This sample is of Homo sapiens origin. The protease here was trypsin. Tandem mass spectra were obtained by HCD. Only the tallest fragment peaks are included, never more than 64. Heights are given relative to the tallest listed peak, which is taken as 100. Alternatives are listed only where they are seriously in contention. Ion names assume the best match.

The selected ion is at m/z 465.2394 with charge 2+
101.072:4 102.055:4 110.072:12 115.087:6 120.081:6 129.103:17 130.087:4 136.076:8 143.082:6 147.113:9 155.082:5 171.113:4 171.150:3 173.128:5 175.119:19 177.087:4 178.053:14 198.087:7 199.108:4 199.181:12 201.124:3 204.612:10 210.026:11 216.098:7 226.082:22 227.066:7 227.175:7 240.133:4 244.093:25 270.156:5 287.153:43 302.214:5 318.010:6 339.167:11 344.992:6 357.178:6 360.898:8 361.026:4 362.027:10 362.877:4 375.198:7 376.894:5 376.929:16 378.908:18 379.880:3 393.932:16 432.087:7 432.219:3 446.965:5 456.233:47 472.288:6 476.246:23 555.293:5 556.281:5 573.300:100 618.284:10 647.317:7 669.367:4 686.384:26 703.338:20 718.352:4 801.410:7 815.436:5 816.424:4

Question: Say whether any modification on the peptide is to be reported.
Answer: No, there is none to report.

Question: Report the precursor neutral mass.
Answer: 928.464 Da, the result of (m/z minus 1.00728) times 2.

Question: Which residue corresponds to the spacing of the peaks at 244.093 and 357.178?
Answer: That is a gap of 113.085, so it matches leucine or isoleucine (L/I) (residue mass 113.084).

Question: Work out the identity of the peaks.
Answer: y1 +R 175.12; y3 +AE 375.20; y4 +T 476.25; y5 +P 573.30; y5²⁺ 287.15; y6 +L 686.38; y7 +D 801.41; b2 +QD 244.09; b3 +L 357.18; y5-H2O 555.29; b2-H2O 226.08; b2-NH3 227.07; b3-H2O 339.17; a1 101.07; a2 216.10; prec-H2O²⁺ 456.23; internal-PT-CO 171.11; internal-PT 199.11; imm(E) 102.06

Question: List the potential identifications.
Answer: QDLPTAER
Conf.: 0.99

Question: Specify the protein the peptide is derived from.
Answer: Synergin gamma (SYNRG, Q9UMZ2), residues 991 to 998.

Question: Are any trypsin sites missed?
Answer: There are none.

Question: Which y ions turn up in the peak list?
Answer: y1, y3, y4, y5, y6 and y7.